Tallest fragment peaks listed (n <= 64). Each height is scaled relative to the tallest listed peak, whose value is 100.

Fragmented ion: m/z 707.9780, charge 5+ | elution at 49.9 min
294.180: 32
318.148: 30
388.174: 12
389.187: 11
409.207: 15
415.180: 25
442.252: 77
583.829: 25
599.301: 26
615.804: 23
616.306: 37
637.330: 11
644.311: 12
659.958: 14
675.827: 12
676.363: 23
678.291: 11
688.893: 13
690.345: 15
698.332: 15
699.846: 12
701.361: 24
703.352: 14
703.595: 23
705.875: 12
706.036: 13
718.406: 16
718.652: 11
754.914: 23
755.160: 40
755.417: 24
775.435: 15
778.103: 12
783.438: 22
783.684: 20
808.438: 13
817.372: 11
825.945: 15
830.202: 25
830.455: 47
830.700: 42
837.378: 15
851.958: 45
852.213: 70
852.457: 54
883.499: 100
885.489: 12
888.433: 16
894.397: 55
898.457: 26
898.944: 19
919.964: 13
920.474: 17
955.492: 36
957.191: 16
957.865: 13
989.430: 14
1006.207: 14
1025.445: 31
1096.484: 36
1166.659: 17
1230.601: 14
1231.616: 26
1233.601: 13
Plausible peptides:
#1 MSSTIFSTGGKDPLSANHSLKPLPSVPEEKKPR 60%
Observed mass: 3534.854 Da
Interpreted peaks: 883.499 y7, 442.252 y7(2+), 1166.659 y10 +PSV, 583.829 y10(2+), 688.893 y12(2+) +PL, 775.435 y21(3+), 957.191 y27(3+), 1006.207 y28(3+) +F, 837.378 b8-18, 894.397 b9-18

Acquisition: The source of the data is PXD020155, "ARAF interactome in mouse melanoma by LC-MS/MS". The biological material was derived from Mus musculus. Sample conditions: strain: NRAS-mutated mouse melanoma cells; material: cultured melanoma cells; medium: HAM F-12 with 10% fetal bovine serum; extract: anti-ARAF immunoprecipitation, on-bead tryptic digest. Protease used: trypsin. Mass spectrometer Q Exactive HF-X, fragmentation HCD.